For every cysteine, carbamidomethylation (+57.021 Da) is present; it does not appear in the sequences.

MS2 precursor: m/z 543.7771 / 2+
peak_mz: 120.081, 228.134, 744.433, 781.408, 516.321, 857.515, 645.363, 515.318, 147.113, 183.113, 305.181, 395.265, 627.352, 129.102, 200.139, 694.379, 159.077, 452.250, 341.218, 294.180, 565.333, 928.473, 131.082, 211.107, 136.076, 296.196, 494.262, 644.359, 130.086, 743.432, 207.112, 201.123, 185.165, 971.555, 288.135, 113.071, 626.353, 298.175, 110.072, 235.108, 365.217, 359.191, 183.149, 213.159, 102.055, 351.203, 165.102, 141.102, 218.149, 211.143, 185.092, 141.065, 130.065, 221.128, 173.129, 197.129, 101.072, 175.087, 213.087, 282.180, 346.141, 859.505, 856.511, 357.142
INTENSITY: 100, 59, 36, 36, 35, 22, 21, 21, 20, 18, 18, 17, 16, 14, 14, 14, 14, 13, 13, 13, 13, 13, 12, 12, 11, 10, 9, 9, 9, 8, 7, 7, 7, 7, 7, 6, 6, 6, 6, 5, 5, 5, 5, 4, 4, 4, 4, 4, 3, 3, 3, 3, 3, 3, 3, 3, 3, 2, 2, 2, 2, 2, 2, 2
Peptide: GTFSEISAFK (prob. 0.99)
Modified residues: none
Chemical formula: C50H75N11O16
Theoretical neutral mass: 1085.5393 Da
Error: +0.3 ppm
Share of listed intensity explained: 38%
Bonds covered: 8 of 9
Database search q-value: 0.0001
Measured neutral mass: 1085.540 Da
Order not fixed by the main ion series: G1-T2
Peaks accounted for: 147.113 [y1]; 294.180 [y2]; 365.217 [y3]; 452.250 [y4]; 565.333 [y5]; 694.379 [y6]; 781.408 [y7]; 928.473 [y8]; 159.077 [b2]; 129.102 [y1-18]; 130.086 [y1-17]; 141.065 [b2-18]; 288.135 [b3-18]; 131.082 [a2]; 102.055 [imm. E]; 120.081 [imm. F]

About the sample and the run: organism=Danio rerio. Sample conditions: material: larval heads. The proteins underwent trypsin digestion. Instrument of acquisition: Q Exactive. The peak lists were processed by MaxQuant, which moves fragments of known charge to their 1+ m/z.